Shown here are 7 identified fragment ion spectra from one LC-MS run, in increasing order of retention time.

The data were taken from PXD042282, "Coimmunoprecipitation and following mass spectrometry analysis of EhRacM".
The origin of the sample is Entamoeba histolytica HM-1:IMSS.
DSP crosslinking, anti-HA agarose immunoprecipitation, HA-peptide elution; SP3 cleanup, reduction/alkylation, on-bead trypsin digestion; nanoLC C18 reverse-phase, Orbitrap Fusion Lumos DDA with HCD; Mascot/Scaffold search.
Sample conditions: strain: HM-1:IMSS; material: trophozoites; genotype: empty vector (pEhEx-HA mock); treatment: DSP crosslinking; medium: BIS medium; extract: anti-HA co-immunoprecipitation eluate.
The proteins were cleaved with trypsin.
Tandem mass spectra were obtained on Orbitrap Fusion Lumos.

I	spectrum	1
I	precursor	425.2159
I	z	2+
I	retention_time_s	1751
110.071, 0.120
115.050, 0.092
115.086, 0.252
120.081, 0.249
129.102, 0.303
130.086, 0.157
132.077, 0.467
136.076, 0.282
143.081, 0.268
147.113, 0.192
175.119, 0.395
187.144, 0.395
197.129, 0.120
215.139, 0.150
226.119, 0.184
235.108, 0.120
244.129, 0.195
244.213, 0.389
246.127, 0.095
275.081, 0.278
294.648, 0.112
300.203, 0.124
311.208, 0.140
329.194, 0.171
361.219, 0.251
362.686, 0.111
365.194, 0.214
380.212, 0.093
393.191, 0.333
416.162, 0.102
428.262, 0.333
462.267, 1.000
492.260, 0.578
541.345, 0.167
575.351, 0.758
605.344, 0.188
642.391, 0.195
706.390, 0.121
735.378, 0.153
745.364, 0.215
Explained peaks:
- 175.12: y1
- 361.22: y3
- 462.27: y4
- 575.35: y5
- 735.38: y6
- 275.08: b2
Peptide candidates: {"NC(cam)ITSVR": 0.99}
Bonds covered: 5 of 6 | Order not shown by the fragments: S5-V6

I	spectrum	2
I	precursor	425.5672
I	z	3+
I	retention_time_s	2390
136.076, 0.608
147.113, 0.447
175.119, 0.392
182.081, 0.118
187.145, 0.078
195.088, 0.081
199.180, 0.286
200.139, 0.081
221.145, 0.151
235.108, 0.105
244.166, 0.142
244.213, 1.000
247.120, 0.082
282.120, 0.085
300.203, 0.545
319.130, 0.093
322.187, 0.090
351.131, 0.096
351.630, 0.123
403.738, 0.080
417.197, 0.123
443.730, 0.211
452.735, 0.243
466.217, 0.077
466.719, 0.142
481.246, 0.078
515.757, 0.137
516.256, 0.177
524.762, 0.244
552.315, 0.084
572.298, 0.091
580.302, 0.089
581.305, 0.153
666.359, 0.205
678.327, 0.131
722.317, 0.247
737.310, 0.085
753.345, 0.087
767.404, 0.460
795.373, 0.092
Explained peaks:
- 175.12: y1
- 552.32: y4
- 666.36: y5
- 767.40: y6
- 452.74: y7^2
- 481.25: y8^2
- 524.76: y9^2
- 581.31: y10^2
- 515.76: y9-H2O^2
- 572.30: y10-H2O^2
- 199.18: a2
- 195.09: internal GH
- 282.12: internal SGH
- 136.08: imm Y
- 516.26: y9-H2O^2+i
Peptide candidates: {"ILSGHTNYLTR": 0.99}
Bonds covered: 8 of 10 | Order not shown by the fragments: Y8-T10

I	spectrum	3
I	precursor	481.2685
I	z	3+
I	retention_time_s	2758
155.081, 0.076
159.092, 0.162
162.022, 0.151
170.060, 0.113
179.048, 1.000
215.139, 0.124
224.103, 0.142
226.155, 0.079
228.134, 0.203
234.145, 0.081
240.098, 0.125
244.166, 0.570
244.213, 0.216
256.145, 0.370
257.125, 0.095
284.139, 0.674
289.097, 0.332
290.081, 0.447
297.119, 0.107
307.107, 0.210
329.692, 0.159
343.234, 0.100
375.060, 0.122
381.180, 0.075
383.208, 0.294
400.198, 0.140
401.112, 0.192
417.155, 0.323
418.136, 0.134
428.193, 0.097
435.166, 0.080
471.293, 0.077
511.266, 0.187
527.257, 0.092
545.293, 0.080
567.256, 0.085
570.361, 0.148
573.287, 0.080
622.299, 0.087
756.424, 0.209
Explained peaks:
- 244.17: y2
- 343.23: y3
- 471.29: y4
- 570.36: y5
- 756.42: y7
- 573.29: b5
- 226.16: y2-H2O
- 215.14: a2
- 545.29: a5
Peptide candidates: {"LEKDSLGEVQVPK": 0.99}
Bonds covered: 6 of 12 | Order not shown by the fragments: L1-S5, G7-E8, P12-K13

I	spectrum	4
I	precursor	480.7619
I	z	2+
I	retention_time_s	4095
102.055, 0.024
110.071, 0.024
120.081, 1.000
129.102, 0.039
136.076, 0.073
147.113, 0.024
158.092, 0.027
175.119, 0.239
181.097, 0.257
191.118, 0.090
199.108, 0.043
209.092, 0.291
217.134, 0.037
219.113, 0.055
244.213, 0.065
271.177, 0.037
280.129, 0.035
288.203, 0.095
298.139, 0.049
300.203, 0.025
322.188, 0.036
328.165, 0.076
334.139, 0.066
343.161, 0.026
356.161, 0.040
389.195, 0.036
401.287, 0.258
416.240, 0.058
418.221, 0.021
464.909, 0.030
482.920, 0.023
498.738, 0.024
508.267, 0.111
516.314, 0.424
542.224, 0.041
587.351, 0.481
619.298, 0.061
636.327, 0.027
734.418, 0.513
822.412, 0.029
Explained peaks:
- 175.12: y1
- 288.20: y2
- 401.29: y3
- 516.31: y4
- 587.35: y5
- 734.42: y6
- 416.24: y7^2
- 158.09: y1-NH3
- 271.18: y2-NH3
- 209.09: b2-H2O
- 356.16: b3-H2O
- 542.22: b5-H2O
- 102.06: a1
- 199.11: a2
- 191.12: internal FA-CO
- 219.11: internal FA
- 334.14: internal FAD
- 120.08: imm F
Peptide candidates: {"EPFADLLR": 0.99}
Bonds covered: 7 of 7 | Order not shown by the fragments: none

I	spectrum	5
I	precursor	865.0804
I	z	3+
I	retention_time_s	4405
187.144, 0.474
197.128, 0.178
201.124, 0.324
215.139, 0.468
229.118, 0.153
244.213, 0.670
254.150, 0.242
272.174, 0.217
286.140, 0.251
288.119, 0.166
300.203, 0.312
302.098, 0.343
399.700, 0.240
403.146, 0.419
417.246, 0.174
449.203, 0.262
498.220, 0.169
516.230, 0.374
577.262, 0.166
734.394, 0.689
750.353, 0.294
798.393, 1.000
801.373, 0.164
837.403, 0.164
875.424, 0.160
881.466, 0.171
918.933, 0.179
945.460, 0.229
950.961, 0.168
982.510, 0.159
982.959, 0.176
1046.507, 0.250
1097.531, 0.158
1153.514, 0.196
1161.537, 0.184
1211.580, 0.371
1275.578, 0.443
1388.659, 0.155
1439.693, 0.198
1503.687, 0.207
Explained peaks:
- 417.25: y3
- 798.39: y6
- 399.70: y6^2
- 945.46: y7
- 1046.51: y8
- 1161.54: y9
- 1275.58: y10
- 1388.66: y11
- 1503.69: y12
- 837.40: y14^2
- 918.93: y15^2
- 982.96: y17^2
- 215.14: b2
- 516.23: b5
- 734.39: y6-CH4SO
- 881.47: y7-CH4SO
- 982.51: y8-CH4SO
- 1097.53: y9-CH4SO
- 1211.58: y10-CH4SO
- 1439.69: y12-CH4SO
- 950.96: y17-CH4SO^2
- 197.13: b2-H2O
- 254.15: b3-H2O
- 498.22: b5-H2O
- 187.14: a2
- 201.12: internal DI-CO
- 229.12: internal DI
- 286.14: internal DIG
- 288.12: internal TGE
- 302.10: internal GED
- 403.15: internal TGED
- 449.20: internal YGLD
Peptide candidates: {"LTGEDIGAYGLDINDTFPHM(ox)LER": 0.99}
Bonds covered: 13 of 22 | Order not shown by the fragments: L1-T2, G3-D5, G7-A8, G10-L11, P18-M20, L21-R23

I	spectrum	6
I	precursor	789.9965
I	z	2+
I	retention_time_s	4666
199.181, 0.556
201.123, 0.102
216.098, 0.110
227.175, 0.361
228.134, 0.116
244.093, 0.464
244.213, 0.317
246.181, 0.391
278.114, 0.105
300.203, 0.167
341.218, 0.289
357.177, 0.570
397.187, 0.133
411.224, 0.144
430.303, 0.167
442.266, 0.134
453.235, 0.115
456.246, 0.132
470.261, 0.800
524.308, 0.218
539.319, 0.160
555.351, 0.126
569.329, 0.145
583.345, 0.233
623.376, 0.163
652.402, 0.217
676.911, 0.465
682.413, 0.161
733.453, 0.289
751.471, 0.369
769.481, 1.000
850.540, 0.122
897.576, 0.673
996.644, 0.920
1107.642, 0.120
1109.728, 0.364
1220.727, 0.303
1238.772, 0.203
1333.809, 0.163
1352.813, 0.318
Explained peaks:
- 246.18: y2
- 430.30: y4
- 769.48: y7
- 897.58: y8
- 996.64: y9
- 1109.73: y10
- 1238.77: y11
- 1352.81: y12
- 676.91: y12^2
- 733.45: y13^2
- 227.18: b2
- 341.22: b3
- 470.26: b4
- 583.35: b5
- 682.41: b6
- 1220.73: b11
- 1333.81: b12
- 751.47: y7-H2O
- 453.24: b4-NH3
- 199.18: a2
- 442.27: a4
- 555.35: a5
- 216.10: internal NE-CO
- 228.13: internal LN
- 244.09: internal NE
- 357.18: internal LNE
- 411.22: internal PLEA
- 456.25: internal NEIV
- 524.31: internal PLEAL
- 623.38: internal PLEALV
Peptide candidates: {"ILNEIVKPLEALVK": 0.99}
Bonds covered: 10 of 13 | Order not shown by the fragments: P8-E10, V13-K14

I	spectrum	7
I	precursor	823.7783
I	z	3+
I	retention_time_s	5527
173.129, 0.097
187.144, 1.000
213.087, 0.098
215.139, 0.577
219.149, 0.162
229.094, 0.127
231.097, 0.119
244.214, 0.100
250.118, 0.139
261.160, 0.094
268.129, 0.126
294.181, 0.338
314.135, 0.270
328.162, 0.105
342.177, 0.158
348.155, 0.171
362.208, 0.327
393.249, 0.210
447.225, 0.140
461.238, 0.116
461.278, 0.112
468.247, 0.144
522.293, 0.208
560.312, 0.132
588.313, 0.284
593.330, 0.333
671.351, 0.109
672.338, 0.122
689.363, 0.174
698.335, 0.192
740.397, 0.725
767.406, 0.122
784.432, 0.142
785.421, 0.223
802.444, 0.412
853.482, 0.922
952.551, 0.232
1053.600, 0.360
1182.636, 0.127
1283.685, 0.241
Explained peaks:
- 294.18: y2
- 393.25: y3
- 522.29: y4
- 593.33: y5
- 740.40: y6
- 853.48: y7
- 952.55: y8
- 1053.60: y9
- 1182.64: y10
- 1283.69: y11
- 215.14: b2
- 362.21: b3
- 461.28: b4
- 689.36: b6
- 802.44: b7
- 671.35: b6-H2O
- 672.34: b6-NH3
- 784.43: b7-H2O
- 785.42: b7-NH3
- 187.14: a2
- 213.09: internal TE-H2O
- 229.09: internal NN
- 231.10: internal TE
- 261.16: internal IF
- 328.16: internal VNN
- 342.18: internal NNL
- 348.16: internal FAE
- 447.23: internal FAEV
- 461.24: internal LFAE
Peptide candidates: {"TIFVNNLPTSVTETVLFAEVFK": 0.99}
Bonds covered: 15 of 21 | Order not shown by the fragments: T1-I2, P8-V11, F21-K22